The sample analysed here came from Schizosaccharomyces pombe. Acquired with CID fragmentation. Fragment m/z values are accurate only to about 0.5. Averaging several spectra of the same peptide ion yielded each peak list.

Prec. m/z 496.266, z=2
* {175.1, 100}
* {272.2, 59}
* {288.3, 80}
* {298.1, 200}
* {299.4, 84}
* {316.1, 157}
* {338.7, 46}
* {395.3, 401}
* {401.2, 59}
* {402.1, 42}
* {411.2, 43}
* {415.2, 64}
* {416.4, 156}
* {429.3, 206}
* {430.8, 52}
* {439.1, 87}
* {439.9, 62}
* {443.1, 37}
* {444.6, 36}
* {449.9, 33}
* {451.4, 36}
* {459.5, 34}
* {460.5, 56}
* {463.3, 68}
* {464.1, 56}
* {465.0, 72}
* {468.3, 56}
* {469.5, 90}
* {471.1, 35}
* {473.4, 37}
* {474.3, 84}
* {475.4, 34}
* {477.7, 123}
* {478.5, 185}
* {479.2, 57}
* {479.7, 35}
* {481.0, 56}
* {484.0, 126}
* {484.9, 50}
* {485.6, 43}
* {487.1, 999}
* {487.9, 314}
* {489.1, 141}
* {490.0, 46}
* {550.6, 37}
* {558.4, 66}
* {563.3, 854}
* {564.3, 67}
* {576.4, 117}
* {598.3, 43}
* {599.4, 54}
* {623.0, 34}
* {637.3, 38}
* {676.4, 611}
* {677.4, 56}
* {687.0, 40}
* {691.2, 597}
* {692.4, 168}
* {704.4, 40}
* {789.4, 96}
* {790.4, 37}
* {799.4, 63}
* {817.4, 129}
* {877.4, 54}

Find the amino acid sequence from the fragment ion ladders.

The neutral mass of the precursor (m/z 496.266, 2+) is 990.517 Da.

Here is the y series, read from the C-terminus and starting from water plus a proton (19.018):
y ion 416.4: +397.4 = an unread stretch
y ion 563.3: +146.9 = possibly F, or M(+15.99)
y ion 676.4: +113.1 = L/I
y ion 789.4: +113.0 = L/I
Remaining mass between the last y ion and MH+: 202.1 = a gap, perhaps A + M, or C + V, or D + S, or T + T

b series from the N-terminal end, starting value H+ (1.007):
b ion 316.1: +315.1 = a gap, perhaps E + W
b ion 429.3: +113.2 = L/I
b ion 576.4: +147.1 = possibly F, or M(+15.99)
b ion 704.4: +128.0 = K/Q
b ion 817.4: +113.0 = L/I
What is left from the last b ion to MH+ less water: 156.1 = R

From these steps alone: <202.1>LL<147.1>(K/Q)LR. L = Leu or Ile.

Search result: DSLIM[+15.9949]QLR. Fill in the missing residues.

202.1: DS, 202.059 by calculation
147.1: M[+15.9949], 147.035 by calculation
Whole peptide: calculated 990.517 Da, measured 990.517.

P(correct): 99%
Fragment annotation: precursor-H2O++ 487.1, y4 563.3, y5 676.4, y6++ 395.3, b4 429.3, b3-H2O 298.1, b3 316.1, y3 416.4, b7 817.4, b5 576.4, y1 or a2 175.1, y6 789.4, y7++ 439.1, y4 13C 564.3, b5-H2O 558.4, b7-H2O 799.4, y5 13C 677.4, b4-H2O 411.2, b6 704.4, y6 13C 790.4